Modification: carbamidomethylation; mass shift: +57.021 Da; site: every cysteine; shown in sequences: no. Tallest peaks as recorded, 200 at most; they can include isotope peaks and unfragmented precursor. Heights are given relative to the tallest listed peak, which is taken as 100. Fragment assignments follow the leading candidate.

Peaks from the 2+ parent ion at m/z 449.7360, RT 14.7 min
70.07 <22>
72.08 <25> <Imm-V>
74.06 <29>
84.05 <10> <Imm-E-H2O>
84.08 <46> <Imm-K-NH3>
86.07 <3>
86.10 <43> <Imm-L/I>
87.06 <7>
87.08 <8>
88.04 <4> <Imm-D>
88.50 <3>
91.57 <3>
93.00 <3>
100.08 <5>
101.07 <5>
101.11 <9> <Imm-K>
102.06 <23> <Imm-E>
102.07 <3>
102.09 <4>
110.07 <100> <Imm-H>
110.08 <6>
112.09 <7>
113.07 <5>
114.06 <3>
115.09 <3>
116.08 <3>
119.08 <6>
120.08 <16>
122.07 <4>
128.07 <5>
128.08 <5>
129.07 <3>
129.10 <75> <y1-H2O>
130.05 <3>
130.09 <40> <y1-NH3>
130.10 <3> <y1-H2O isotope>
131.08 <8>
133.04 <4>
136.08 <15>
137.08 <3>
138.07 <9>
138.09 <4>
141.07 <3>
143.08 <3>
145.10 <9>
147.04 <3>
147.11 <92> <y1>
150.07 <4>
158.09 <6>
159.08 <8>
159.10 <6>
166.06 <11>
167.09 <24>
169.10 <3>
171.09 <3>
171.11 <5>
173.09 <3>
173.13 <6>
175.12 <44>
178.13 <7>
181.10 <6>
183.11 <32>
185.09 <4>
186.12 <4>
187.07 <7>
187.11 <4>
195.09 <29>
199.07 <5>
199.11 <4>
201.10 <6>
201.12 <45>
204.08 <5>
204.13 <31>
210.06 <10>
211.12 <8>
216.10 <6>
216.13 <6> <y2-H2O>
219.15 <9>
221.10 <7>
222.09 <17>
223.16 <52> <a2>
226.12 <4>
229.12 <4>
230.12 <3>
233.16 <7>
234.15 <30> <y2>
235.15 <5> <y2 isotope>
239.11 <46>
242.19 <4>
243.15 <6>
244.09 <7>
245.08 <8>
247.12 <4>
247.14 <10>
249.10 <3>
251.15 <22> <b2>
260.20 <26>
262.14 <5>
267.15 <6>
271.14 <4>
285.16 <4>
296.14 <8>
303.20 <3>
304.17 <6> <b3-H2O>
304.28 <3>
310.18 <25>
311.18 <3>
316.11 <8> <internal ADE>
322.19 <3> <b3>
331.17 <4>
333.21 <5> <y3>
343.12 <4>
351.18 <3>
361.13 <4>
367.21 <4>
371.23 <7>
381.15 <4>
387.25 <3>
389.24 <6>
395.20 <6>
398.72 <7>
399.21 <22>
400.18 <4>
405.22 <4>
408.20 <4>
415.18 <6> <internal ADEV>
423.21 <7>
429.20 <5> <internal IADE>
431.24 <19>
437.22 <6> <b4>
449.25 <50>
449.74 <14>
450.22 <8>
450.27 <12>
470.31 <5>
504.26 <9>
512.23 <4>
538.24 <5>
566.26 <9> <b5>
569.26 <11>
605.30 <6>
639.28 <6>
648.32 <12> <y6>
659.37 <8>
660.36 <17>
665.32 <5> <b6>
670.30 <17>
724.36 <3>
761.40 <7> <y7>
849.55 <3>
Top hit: HIADEVSK
Confidence in the match: 0.99
Close rivals: none
Calculated mass: 897.4556 Da
Matched intensity: 38%
Backbone bonds with an ion: 7 of 7
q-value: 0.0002
Protein match: 26S proteasome non-ATPase regulatory subunit 14 (rpn-11, O76577)
Observed mass: 897.457 Da
Order not fixed by the main ion series: none
Likely also present: THGVNELK/2 at m/z 449.24, with b2 239.11, y2 260.20, b3 296.14, y3 389.24, b4 395.20, y6 659.37

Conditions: Species listed for the study: Caenorhabditis elegans and Homo sapiens. The digest was prepared with trypsin. MS2 spectra: HCD, acquired on Q Exactive HF.